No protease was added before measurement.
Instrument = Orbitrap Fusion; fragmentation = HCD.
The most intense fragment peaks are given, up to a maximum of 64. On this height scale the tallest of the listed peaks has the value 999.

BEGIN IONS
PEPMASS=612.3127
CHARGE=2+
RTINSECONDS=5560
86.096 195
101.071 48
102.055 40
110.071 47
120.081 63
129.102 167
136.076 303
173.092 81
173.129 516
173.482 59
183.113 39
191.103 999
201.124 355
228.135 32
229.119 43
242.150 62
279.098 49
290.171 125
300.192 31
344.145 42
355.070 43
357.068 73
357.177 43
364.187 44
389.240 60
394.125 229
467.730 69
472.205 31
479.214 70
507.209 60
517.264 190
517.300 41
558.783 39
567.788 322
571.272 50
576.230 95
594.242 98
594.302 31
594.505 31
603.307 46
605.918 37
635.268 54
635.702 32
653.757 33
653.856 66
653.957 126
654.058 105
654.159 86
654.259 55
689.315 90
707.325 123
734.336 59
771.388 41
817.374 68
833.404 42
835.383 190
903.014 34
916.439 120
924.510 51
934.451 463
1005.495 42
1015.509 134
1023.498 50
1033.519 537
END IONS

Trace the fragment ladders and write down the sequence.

Precursor: m/z 612.3127; charge: 2+; neutral mass: 1222.611 Da.

From a start of water plus a proton (19.018), the y ions read from the C-terminal end:
y2 191.103: +172.085 = a mass that would fit A + T
y3 290.171: +99.068 = V
y4 389.240: +99.069 = V
y5 517.300: +128.060 = Q
y ion 1023.498: +506.198 = a gap, not read here
Between the last y ion and the whole peptide (MH+): 200.12 = a mass that would fit L/I + S, or T + V

In the b series, reading runs from the N-terminus and begins at a proton (1.007):
b2 201.124: +200.117 = a mass that would fit L/I + S, or T + V
b3 364.187: +163.063 = Y
b4 479.214: +115.027 = D
b5 594.242: +115.028 = D
b6 707.325: +113.083 = L/I
b7 835.383: +128.058 = Q
b8 934.451: +99.068 = V
b9 1033.519: +99.068 = V
Last b ion to whole peptide (MH+, less water): 172.09 = a mass that would fit A + T

Reading, N- to C-terminus: <200.117>YDDLQVV<172.085> (unresolved stretches are given as masses). Each L may be isoleucine.

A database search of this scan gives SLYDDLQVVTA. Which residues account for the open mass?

200.117 = SL (calculated 200.116)
172.085 = TA (calculated 172.085)
The whole peptide comes to 1222.608 Da, against 1222.611 measured.

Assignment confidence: 99%
Peak assignments: y2 191.103, b9 1033.519, a2 173.129, b8 934.451, b2 201.124, immonium Y 136.076, internal YDD 394.125, immonium L/I 86.096, b7 835.383, b9-H2O 1015.509, y3 290.171, b6 707.325, b8-H2O 916.439, b5 594.242, b5-H2O 576.230, b6-H2O 689.315, y2-H2O 173.092, b4 479.214, b7-H2O 817.374, internal LQ 242.150, y4 389.240, internal LYDD 507.209, y9 1023.498, internal YD 279.098, immonium Q 101.071, precursor-H2O 2+ 603.307, b3 364.187, internal DL 229.119, internal DLQ 357.177, internal DDL 344.145, y9-H2O 1005.495, y5 517.300, b2-H2O 183.113, internal QV 228.135, internal DDLQ 472.205, internal VVT 300.192